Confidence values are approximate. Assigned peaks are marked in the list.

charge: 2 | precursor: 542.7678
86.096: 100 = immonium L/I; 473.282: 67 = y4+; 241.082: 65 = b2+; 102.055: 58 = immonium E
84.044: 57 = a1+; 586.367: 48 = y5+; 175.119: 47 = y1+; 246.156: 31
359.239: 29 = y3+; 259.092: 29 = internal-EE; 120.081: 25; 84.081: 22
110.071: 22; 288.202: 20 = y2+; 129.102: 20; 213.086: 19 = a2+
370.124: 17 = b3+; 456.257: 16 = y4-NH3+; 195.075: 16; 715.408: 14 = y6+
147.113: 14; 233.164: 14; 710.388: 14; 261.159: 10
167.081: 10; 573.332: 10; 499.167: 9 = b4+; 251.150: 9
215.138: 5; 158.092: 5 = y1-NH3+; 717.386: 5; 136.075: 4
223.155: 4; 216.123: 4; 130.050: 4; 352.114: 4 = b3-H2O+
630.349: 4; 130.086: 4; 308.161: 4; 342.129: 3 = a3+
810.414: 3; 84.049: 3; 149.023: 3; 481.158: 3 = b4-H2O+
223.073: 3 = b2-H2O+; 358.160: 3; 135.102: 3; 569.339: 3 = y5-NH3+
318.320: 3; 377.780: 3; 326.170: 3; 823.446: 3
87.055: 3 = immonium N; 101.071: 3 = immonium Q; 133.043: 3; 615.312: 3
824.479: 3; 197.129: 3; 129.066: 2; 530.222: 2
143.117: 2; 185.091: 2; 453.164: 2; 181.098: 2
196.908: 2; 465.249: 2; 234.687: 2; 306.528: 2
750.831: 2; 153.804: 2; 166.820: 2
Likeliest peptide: [Gln->pyro-Glu]-QEEELNALR
Certainty: 0.99
Monoisotopic mass: 1083.5197 Da | Precursor mass error: +1.3 ppm | Matched intensity: 66% | Cleavages seen: 7 of 8 | Order not shown by the fragments: Q1-E2

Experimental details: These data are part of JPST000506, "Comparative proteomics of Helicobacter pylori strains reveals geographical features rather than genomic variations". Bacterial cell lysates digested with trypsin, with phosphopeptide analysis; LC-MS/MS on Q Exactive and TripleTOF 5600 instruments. Recorded for this sample: organism: Helicobacter pylori. The peptides come from proteins digested with trypsin.